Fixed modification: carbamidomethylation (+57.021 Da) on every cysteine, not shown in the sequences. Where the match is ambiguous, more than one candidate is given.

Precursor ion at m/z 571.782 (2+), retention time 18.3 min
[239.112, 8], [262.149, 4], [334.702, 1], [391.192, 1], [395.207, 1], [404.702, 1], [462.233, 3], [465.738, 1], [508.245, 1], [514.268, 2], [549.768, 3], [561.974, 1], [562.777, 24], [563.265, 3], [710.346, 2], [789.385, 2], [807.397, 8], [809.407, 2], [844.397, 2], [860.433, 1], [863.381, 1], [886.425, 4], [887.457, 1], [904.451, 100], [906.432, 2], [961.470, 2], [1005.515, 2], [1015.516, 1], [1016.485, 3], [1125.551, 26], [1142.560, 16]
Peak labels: b2 239.112, y2 262.149, y3 391.192, y4 462.233, int(PPFTA) 514.268, parent-H2O++ 562.777, parent-NH3++ 563.265, y6 710.346, y7-H2O 789.385, y7 807.397, y8-H2O 886.425, y8 904.451, y9 1005.515, parent 1142.560
Top hit: HTPPFTAESR - almost certain, 99%
Modifications: none | Molecular formula: C50H75N15O16 | Explained intensity: 78% | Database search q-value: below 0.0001 | Species: Caulobacter vibrioides | Stretches of unproven order: F5-T6, S9-R10

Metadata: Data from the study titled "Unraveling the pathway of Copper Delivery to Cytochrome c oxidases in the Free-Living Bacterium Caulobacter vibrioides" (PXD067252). The biological material was derived from Caulobacter vibrioides NA1000. Sample details: strain: NA1000; material: whole cells. Cleavage enzyme: trypsin. What were the spectra measured on? timsTOF Pro.